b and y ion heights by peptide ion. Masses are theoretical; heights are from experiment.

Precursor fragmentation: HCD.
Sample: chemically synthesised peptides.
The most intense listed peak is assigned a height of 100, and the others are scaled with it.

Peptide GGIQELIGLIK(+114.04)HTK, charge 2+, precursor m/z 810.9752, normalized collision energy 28
147.113, 11% y1 / 228.134, 8% b3 / 248.160, 10% y2 / 385.219, 14% y3 / 485.235, 19% b5 /
598.320, 28% b6 / 627.357, 28% y4 / 697.412, 14% y11++ / 711.404, 25% b7 / 740.441, 18% y5 /
753.954, 15% y12++ / 768.425, 9% b8 / 853.525, 18% y6 / 881.509, 11% b9 / 910.547, 100% y7 /
1023.631, 59% y8 / 1136.715, 26% y9 / 1265.758, 27% y10

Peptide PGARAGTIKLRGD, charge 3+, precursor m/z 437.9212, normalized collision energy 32
155.081, 2% b2 / 255.643, 1% b6++ / 294.677, 7% y5++ / 306.167, 7% b7++ / 347.167, 4% y3 /
351.219, 3% y6++ / 362.709, 1% b8++ / 382.220, 1% b4 / 426.756, 2% b9++ / 460.251, 33% y4 /
510.278, 2% b6 / 579.341, 9% y11++ / 588.346, 33% y5 / 607.852, 100% y12++ / 611.326, 17% b7 /
701.430, 4% y6 / 724.410, 6% b8

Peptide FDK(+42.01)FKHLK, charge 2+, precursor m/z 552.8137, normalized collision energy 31
147.113, 65% y1 / 260.197, 54% y2 / 263.103, 22% b2 / 397.256, 67% y3 / 421.766, 100% y6++ /
423.219, 15% b6++ / 433.208, 86% b3 / 479.279, 95% y7++ / 479.761, 31% b7++ / 525.351, 30% y4 /
580.277, 18% b4 / 672.419, 64% y5 / 708.372, 7% b5 / 842.525, 56% y6 / 845.430, 12% b6 /
957.552, 55% y7 / 958.515, 60% b7

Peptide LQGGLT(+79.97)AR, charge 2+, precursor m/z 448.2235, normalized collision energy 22
175.119, 2% y1 / 242.150, 51% b2 / 246.156, 7% y2 / 299.171, 4% b3 / 391.681, 18% y7++ /
427.170, 2% y3 / 540.254, 2% y4 / 597.276, 5% y5 / 654.297, 100% y6 / 782.356, 2% y7

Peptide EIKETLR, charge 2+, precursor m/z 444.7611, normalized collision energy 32
175.119, 20% y1 / 243.134, 3% b2 / 288.203, 7% y2 / 323.698, 32% y5++ / 380.240, 7% y6++ /
389.251, 46% y3 / 518.293, 100% y4 / 646.388, 84% y5 / 759.472, 4% y6

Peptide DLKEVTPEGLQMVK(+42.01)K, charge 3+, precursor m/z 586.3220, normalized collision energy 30
147.113, 32% y1 / 229.118, 11% b2 / 317.218, 64% y2 / 338.197, 12% y5++ / 343.690, 3% b6++ /
357.213, 11% b3 / 392.216, 7% b7++ / 394.739, 3% y6++ / 416.287, 41% y3 / 423.249, 1% y7++ /
456.737, 8% b8++ / 485.248, 15% b9++ / 486.256, 16% b4 / 536.297, 100% y9++ / 541.790, 3% b10++ /
547.327, 94% y4 / 585.324, 41% b5 / 586.821, 25% y10++ / 671.340, 6% b12++ / 675.386, 84% y5 /
686.372, 79% b6 / 764.924, 8% y13++ / 788.470, 16% y6 / 845.491, 69% y7 / 912.467, 12% b8 /
969.489, 53% b9 / 974.534, 20% y8 / 1071.587, 18% y9 / 1082.573, 11% b10 / 1210.631, 6% b11

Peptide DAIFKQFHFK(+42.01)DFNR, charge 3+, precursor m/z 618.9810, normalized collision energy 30
175.119, 5% y1 / 187.071, 24% b2 / 289.162, 1% y2 / 300.155, 21% b3 / 434.719, 9% y6++ /
436.230, 18% y3 / 447.224, 2% b4 / 494.256, 8% b8++ / 503.249, 12% y7++ / 551.257, 13% y4 /
567.790, 2% b9++ / 576.783, 9% y8++ / 640.812, 17% y9++ / 652.843, 2% b10++ / 703.377, 3% b6 /
704.860, 54% y10++ / 710.356, 5% b11++ / 721.363, 18% y5 / 778.394, 100% y11++ / 783.891, 2% b12++ /
834.936, 18% y12++ / 850.446, 5% b7 / 868.431, 27% y6 / 870.454, 2% y13++ / 987.505, 3% b8 /
1005.490, 14% y7 / 1152.558, 9% y8 / 1280.617, 5% y9

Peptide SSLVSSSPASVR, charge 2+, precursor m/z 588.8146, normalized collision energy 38
175.071, 8% b2 / 175.119, 13% y1 / 274.187, 3% y2 / 288.155, 14% b3 / 361.219, 2% y3 /
387.224, 2% b4 / 432.257, 2% y4 / 474.256, 2% b5 / 529.309, 19% y5 / 616.341, 14% y6 /
703.373, 26% y7 / 790.405, 100% y8 / 889.474, 36% y9 / 1002.558, 3% y10

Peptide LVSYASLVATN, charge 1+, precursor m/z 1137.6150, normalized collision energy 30
133.061, 16% y1 / 213.160, 37% b2 / 234.108, 21% y2 / 300.192, 86% b3 / 534.292, 51% b5 /
621.324, 100% b6 / 734.408, 67% b7 / 833.477, 30% b8

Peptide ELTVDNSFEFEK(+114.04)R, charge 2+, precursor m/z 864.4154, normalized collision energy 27
175.119, 18% y1 / 243.134, 23% b2 / 344.182, 32% b3 / 417.257, 25% y2 / 443.250, 4% b4 /
546.299, 19% y3 / 558.277, 7% b5 / 585.781, 3% y8++ / 643.294, 11% y9++ / 672.320, 3% b6 /
692.828, 10% y10++ / 693.368, 41% y4 / 743.352, 33% y11++ / 759.352, 6% b7 / 799.894, 4% y12++ /
822.410, 36% y5 / 969.479, 44% y6 / 1056.511, 44% y7 / 1170.554, 45% y8 / 1285.581, 100% y9 /
1384.649, 28% y10 / 1485.697, 15% y11

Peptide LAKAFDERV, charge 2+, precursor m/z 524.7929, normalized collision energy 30
118.086, 6% y1 / 185.128, 41% b2 / 274.187, 5% y2 / 313.223, 6% b3 / 384.261, 20% b4 /
403.230, 52% y3 / 432.732, 100% y7++ / 466.253, 4% b8++ / 468.251, 42% y8++ / 518.257, 11% y4 /
646.356, 14% b6 / 665.325, 44% y5 / 736.362, 90% y6 / 864.457, 36% y7 / 935.495, 10% y8

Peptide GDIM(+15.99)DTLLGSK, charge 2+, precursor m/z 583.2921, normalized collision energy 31
147.113, 9% y1 / 173.056, 7% b2 / 234.145, 9% y2 / 286.140, 27% b3 / 291.166, 54% y3 /
404.250, 26% y4 / 433.175, 9% b4 / 440.726, 15% y8++ / 497.268, 59% y9++ / 517.334, 12% y5 /
548.202, 3% b5 / 554.781, 1% y10++ / 618.382, 24% y6 / 649.250, 2% b6 / 733.409, 96% y7 /
762.334, 5% b7 / 875.418, 3% b8 / 880.444, 100% y8 / 993.529, 7% y9

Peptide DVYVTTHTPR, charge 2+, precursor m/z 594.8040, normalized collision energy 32
175.119, 3% y1 / 215.103, 32% b2 / 272.172, 14% y2 / 306.167, 3% y5++ / 356.690, 14% y6++ /
373.219, 13% y3 / 378.166, 43% b3 / 406.225, 16% y7++ / 477.234, 7% b4 / 487.756, 53% y8++ /
510.278, 19% y4 / 537.291, 7% y9++ / 578.282, 3% b5 / 611.326, 28% y5 / 712.374, 100% y6 /
811.442, 50% y7 / 917.436, 2% b8 / 974.505, 42% y8

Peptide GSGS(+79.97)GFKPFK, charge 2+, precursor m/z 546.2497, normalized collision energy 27
145.061, 16% b2 / 147.113, 40% y1 / 294.181, 14% y2 / 362.213, 3% y6++ / 369.081, 3% b4 /
391.234, 100% y3 / 445.712, 7% y7++ / 474.223, 8% y8++ / 517.739, 22% y9++ / 519.329, 25% y4 /
573.170, 6% b6 / 666.397, 8% y5 / 701.265, 12% b7 / 723.419, 30% y6 / 945.387, 11% b9 /
947.439, 7% y8